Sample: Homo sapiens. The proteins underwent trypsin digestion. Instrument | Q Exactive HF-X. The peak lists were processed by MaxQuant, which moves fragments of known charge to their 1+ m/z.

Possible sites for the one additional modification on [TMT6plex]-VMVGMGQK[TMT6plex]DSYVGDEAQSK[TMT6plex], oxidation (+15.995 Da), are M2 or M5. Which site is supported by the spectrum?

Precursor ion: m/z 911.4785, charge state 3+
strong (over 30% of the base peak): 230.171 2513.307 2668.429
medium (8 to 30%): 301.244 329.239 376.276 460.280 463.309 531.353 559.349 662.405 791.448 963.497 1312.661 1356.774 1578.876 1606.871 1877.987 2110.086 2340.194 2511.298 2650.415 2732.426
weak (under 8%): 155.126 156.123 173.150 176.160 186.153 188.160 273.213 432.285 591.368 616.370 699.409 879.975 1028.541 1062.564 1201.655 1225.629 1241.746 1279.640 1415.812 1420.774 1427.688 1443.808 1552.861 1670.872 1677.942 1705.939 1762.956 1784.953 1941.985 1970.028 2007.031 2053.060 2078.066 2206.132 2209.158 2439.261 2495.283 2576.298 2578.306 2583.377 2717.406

The ions b2 at 460.280, b3 at 559.349 and b4 at 616.370 fit M5 and not M2. Assigned site M5: [TMT6plex]-VMVGM[Oxidation]GQK[TMT6plex]DSYVGDEAQSK[TMT6plex].

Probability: 99%
Fragment ions: tag ion (230.171); a1 (301.244); b1 (329.239); y1 (376.276); a2 (432.285); b2 (460.280); y2 (463.309); a3 (531.353); b3 (559.349); y3 (591.368); b4 (616.370); y4 (662.405); b5-CH4SO (699.409); y5 (791.448); y7 (963.497); y8 (1062.564); y9 (1225.629); b8-CH4SO (1241.746); y10 (1312.661); b9-CH4SO (1356.774); b9 (1420.774); y11 (1427.688); b10-CH4SO (1443.808); b11-CH4SO (1606.871); b11 (1670.872); b12-CH4SO (1705.939); b13-CH4SO (1762.956); y12 (1784.953); b14-CH4SO (1877.987); b14 (1941.985); y14 (1970.028); b15-CH4SO (2007.031); y15-CH4SO (2053.060); b16-CH4SO (2078.066); y16-CH4SO (2110.086); b17-CH4SO (2206.132); y17-CH4SO (2209.158); y18-CH4SO (2340.194); precursor (2732.426)